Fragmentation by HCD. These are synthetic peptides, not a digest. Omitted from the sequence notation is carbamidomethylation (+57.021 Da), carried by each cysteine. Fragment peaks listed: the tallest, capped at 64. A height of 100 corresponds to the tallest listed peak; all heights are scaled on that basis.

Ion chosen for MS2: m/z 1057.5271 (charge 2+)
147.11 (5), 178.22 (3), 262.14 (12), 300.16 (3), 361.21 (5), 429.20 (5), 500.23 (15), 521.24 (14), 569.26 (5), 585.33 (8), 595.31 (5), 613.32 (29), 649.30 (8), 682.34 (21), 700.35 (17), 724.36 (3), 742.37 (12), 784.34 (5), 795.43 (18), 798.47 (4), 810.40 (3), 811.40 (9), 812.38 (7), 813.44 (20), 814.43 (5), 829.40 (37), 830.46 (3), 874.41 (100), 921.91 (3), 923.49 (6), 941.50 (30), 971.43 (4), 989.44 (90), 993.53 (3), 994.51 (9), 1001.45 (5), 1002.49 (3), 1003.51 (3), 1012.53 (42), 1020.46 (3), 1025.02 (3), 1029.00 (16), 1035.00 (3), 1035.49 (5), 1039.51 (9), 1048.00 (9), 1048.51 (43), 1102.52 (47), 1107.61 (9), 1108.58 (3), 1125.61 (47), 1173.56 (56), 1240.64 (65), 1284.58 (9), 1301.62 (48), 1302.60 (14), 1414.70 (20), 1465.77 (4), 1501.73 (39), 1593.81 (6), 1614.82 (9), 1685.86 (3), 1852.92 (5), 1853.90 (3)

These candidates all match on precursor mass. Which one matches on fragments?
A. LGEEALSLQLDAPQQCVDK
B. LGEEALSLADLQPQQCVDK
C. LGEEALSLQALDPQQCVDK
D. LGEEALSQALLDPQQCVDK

C: LGEEALSLQALDPQQCVDK. Compare the matched b and y ions: 23 for A, 21 for B, 27 for C and 23 for D.

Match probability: 0.99
Peak assignments:
147.11 → y1
262.14 → y2
300.16 → b3
361.21 → y3
429.20 → b4
500.23 → b5
521.24 → y4
585.33 → a6
595.31 → b6-18
613.32 → b6
649.30 → y5
682.34 → b7-18
700.35 → b7
742.37 → y13-18^2+
795.43 → b8-18
813.44 → b8
874.41 → y7
923.49 → b9-18
941.50 → b9
971.43 → y8-18
989.44 → y8
1012.53 → b10
1048.51 → p-18^2+
1102.52 → y9
1107.61 → b11-18
1108.58 → b11-17
1125.61 → b11
1173.56 → y10
1240.64 → b12
1301.62 → y11
1414.70 → y12
1465.77 → b14
1501.73 → y13
1593.81 → b15
1614.82 → y14
1685.86 → y15
1852.92 → b17